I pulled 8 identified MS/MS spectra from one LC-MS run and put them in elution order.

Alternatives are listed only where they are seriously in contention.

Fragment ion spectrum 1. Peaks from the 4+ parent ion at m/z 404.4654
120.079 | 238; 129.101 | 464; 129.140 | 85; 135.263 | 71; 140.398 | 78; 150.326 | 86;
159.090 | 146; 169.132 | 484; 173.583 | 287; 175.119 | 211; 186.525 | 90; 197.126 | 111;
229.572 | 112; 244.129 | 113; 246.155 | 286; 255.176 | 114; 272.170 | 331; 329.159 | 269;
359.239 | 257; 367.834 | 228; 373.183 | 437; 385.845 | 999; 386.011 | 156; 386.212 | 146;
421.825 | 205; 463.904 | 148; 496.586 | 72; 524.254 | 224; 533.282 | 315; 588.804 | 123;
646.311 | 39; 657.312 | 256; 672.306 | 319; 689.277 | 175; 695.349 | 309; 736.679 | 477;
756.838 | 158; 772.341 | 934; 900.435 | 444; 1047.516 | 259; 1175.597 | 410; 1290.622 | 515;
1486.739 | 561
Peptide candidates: {"KPVDKFKDC[+58.0055]HLAR": "90%"}
Identified fragments: 772.341: y6, 1486.739: y12, 1290.622: y10, 169.132: internal PV-CO, 900.435: y7, 1175.597: y9, 695.349: y11++, 246.155: y2, 329.159: y5++, 359.239: y3, 657.312: y5, 120.079: immonium F, 524.254: y8++, 175.119: y1, 463.904: y11+++, 244.129: internal DK, 197.126: internal PV

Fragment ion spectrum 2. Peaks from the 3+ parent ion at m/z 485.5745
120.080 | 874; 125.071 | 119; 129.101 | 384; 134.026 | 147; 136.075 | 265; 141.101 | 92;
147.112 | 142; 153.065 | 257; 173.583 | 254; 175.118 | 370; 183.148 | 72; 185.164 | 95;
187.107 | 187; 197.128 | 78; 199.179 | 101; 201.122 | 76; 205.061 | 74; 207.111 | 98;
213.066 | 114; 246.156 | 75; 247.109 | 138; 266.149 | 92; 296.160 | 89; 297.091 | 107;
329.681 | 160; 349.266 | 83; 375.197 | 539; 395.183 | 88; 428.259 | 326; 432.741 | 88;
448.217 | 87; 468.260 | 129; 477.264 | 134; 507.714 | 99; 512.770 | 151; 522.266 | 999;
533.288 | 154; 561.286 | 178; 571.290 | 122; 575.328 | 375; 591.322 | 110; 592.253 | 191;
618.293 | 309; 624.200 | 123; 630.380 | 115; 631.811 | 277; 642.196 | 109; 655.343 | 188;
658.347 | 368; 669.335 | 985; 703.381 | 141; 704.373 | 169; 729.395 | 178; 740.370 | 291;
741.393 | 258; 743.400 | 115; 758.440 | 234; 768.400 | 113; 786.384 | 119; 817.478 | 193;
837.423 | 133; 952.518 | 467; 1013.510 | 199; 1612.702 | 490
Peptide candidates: {"C[+58.0055]LKNTPAFFAER": "90%"}
Identified fragments: 522.266: y4, 669.335: y5, 120.080: immonium F, 375.197: y3, 175.118: y1, 618.293: b5, 740.370: y6, 134.026: a1, 247.109: a2, 837.423: y7, 786.384: b7

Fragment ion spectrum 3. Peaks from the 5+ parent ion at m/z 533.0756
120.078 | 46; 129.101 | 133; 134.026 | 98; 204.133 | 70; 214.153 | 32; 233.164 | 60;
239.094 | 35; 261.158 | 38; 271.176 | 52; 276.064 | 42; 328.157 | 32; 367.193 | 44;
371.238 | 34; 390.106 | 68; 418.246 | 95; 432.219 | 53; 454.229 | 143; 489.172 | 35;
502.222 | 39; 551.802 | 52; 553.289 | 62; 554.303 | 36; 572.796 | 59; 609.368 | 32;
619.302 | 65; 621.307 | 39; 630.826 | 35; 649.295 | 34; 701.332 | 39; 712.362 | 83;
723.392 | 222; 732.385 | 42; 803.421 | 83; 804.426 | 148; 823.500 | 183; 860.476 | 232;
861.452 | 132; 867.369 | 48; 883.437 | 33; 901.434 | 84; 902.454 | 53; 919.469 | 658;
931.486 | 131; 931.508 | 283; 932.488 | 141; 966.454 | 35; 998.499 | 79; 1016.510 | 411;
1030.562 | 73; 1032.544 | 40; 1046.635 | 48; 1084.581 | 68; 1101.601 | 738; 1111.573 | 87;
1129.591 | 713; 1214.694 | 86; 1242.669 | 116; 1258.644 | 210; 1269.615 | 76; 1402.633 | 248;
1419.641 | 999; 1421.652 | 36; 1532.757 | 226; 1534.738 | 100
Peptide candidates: {"KAAFKGDSGGPLLC[+58.0055]NNVAHGIVSYGK": "90%"}
Identified fragments: 1419.641: y13, 1101.601: a12, 1129.591: b12, 919.469: b10, 1016.510: b11, 931.508: y9, 1402.633: y13-NH3, 860.476: y8, 1532.757: y14, 723.392: y7, 1258.644: y12, 454.229: y4, 129.101: y1-H2O, 1242.669: b13, 418.246: b4, 1111.573: b12-H2O, 901.434: b18++, 998.499: b20++, 1030.562: y10, 204.133: y2, 390.106: internal C[+58.0055]NN, 553.289: y5, 572.796: y11++, 902.454: b10-NH3, 271.176: b3, 120.078: immonium F, 367.193: y3, 276.064: internal C[+58.0055]N, 701.332: y13-H2O++, 621.307: y12-NH3++, 489.172: internal C[+58.0055]NNV, 328.157: internal NNV

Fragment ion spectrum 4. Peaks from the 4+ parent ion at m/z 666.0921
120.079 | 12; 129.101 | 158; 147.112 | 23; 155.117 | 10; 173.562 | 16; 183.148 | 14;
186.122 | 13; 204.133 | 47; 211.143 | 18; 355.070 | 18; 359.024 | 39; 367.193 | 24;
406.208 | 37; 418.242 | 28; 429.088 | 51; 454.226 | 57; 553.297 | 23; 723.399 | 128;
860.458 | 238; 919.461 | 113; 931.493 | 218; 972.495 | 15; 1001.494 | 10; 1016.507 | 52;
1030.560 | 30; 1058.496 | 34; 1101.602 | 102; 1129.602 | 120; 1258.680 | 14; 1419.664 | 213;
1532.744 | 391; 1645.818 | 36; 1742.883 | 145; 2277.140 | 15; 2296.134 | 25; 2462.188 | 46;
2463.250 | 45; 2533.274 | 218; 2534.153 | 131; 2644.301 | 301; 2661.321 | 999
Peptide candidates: {"KAAFKGDSGGPLLC[+58.0055]NNVAHGIVSYGK": "90%"}
Identified fragments: 2661.321: precursor, 1532.744: y14, 860.458: y8, 931.493: y9, 1419.664: y13, 129.101: y1-H2O, 1742.883: y16, 723.399: y7, 1129.602: b12, 919.461: b10, 1101.602: a12, 454.226: y4, 1016.507: b11, 204.133: y2, 2462.188: y24, 1645.818: y15, 1058.496: y21++, 1030.560: y10, 418.242: b4, 367.193: y3, 553.297: y5, 147.112: y1, 211.143: internal PL, 2277.140: b23-H2O, 972.495: y19++, 183.148: internal PL-CO, 186.122: y2-H2O, 120.079: immonium F

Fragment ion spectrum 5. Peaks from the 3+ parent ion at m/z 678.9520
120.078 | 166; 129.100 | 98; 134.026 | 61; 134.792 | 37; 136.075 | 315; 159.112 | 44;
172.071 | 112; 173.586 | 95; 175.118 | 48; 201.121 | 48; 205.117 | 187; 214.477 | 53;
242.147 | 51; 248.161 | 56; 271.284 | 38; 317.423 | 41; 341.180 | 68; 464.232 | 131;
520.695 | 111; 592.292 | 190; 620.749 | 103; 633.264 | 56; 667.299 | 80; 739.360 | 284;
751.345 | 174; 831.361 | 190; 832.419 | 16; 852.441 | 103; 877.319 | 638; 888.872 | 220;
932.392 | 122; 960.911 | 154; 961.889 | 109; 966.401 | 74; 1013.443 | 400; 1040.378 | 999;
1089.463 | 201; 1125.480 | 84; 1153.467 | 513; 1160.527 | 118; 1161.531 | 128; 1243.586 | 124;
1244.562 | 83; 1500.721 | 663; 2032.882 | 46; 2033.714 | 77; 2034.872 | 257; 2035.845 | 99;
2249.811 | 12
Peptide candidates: {"NGSDC[+58.0055]PDKFC[+58.0055]LFQSETK": "90%"}
Identified fragments: 1013.443: y8, 739.360: y6, 888.872: y14++, 831.361: y13++, 592.292: y5, 120.078: immonium F, 960.911: y16++, 464.232: y4, 1161.531: y9 isotope, 932.392: y15++, 1160.527: y9, 172.071: b2, 852.441: y7, 129.100: y1-H2O, 341.180: internal PDK, 248.161: y2

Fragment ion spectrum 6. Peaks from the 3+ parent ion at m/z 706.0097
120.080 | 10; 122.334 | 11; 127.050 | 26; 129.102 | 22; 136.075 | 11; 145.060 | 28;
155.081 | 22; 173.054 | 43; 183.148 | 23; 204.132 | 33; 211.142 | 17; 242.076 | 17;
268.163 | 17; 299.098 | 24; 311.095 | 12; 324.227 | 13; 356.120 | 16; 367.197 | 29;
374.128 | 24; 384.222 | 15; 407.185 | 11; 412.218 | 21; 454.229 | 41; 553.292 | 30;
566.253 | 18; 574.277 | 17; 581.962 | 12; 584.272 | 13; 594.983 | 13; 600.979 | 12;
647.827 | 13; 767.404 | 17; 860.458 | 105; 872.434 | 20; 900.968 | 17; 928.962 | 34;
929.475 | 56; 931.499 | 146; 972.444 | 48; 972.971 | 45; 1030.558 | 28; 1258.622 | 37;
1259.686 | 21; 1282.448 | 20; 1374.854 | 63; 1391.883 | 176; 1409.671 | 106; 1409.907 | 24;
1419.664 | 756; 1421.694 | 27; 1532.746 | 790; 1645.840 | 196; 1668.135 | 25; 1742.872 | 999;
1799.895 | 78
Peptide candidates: {"GDSGGPLLC[+58.0055]NNVAHGIVSYGK": "90%"}
Identified fragments: 1742.872: y16, 1532.746: y14, 1419.664: y13, 1645.840: y15, 931.499: y9, 860.458: y8, 1799.895: y17, 173.054: b2, 454.229: y4, 1258.622: y12, 928.962: y18++, 204.132: y2, 553.292: y5, 367.197: y3, 1030.558: y10, 145.060: a2, 374.128: b5, 299.098: b4-H2O, 183.148: internal PL-CO, 155.081: internal GP, 129.102: y1-H2O, 566.253: b7-H2O, 268.163: internal GPL, 211.142: internal PL, 242.076: b3-H2O, 356.120: b5-H2O, 584.272: b7, 324.227: internal PLL, 136.075: immonium Y

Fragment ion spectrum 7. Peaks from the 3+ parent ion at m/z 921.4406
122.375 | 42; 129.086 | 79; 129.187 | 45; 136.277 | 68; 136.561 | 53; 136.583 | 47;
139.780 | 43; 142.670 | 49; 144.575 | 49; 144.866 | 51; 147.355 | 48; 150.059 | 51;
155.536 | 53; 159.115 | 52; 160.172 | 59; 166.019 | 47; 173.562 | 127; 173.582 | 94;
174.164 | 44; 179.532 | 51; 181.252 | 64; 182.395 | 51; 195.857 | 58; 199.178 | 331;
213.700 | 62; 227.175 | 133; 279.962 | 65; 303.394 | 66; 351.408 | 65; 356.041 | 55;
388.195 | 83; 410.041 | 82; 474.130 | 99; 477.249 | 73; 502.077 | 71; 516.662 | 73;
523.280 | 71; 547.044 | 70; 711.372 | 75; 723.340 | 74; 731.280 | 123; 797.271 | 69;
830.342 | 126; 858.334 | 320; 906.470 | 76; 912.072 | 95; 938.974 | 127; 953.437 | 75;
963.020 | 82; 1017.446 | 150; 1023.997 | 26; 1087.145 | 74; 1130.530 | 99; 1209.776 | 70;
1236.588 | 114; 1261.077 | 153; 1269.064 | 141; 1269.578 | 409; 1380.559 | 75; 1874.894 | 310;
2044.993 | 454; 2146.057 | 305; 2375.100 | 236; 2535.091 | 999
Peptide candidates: {"IIC[+58.0055]DNTGITTVSKNNIFM[+15.9949]SNSYPR": "90%"}
Identified fragments: 2044.993: y18, 199.178: a2, 1874.894: y16, 2146.057: y19, 2375.100: y21, 1017.446: y8, 227.175: b2, 1130.530: y9, 388.195: b3, 723.340: y6

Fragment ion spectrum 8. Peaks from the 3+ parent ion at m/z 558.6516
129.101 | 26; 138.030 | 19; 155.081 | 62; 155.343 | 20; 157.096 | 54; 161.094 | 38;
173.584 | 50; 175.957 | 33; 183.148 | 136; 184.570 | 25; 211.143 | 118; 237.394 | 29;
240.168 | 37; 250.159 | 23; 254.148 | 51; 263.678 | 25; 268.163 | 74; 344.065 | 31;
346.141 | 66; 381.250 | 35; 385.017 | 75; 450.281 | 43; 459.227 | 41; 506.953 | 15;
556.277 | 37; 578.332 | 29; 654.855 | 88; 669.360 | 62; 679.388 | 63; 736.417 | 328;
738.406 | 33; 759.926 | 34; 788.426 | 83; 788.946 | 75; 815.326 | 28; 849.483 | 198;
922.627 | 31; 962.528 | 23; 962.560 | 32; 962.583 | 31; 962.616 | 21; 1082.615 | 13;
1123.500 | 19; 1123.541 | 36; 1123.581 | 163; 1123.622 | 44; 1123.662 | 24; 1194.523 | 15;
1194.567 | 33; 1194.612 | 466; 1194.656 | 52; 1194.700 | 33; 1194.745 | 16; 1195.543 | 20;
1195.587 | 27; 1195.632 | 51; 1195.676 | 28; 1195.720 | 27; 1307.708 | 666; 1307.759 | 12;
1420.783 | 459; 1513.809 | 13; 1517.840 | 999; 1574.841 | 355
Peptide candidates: {"VGPLLAC[+58.0055]IIGTQFRK": "90%"}
Identified fragments: 1517.840: y13, 1307.708: y11, 1194.612: y10, 1420.783: y12, 1574.841: y14, 736.417: y6, 849.483: y7, 1123.581: y9, 183.148: internal PL-CO, 211.143: internal PL, 268.163: internal GPL, 346.141: internal LAC[+58.0055], 679.388: y5, 155.081: internal GP, 669.360: internal PLLAC[+58.0055]I, 157.096: b2, 254.148: b3, 450.281: y3, 459.227: internal LLAC[+58.0055], 556.277: internal PLLAC[+58.0055], 962.583: y8, 578.332: y4, 129.101: a2

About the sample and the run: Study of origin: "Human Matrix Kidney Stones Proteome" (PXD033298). Organism of origin: Homo sapiens. Stones ground on dry ice, extracted in guanidine HCl/EDTA, FASP with trypsin digestion, C18 and SDB-RPS StageTip cleanup; nanoLC-MS/MS on Orbitrap Fusion, EasySpray C18, positive mode DDA top 20 HCD. Proteins were cut into peptides with trypsin. The instrument used was Orbitrap Fusion.